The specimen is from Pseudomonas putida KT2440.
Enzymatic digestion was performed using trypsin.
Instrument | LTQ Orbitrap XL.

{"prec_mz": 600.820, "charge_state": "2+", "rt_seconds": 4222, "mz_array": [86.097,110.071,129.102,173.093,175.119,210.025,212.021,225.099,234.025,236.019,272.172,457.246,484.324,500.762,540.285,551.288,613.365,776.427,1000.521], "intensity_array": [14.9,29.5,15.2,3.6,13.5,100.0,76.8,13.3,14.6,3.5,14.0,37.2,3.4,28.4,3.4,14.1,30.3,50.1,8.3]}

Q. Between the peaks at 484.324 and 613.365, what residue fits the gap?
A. Gap: 129.041 | Match: glutamate (E) | Residue mass: 129.043

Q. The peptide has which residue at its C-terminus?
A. Arginine [R].

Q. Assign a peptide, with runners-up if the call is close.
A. VTSHYEVIPR
Confidence: 0.99
Runners-up: nothing close

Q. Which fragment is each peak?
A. {"86.10": "imm(L/I)", "110.07": "imm(H)", "175.12": "y1", "225.10": "int SH", "272.17": "y2", "457.25": "y7++", "484.32": "y4", "500.76": "y8++", "551.29": "y9++", "613.37": "y5", "776.43": "y6", "1000.52": "y8"}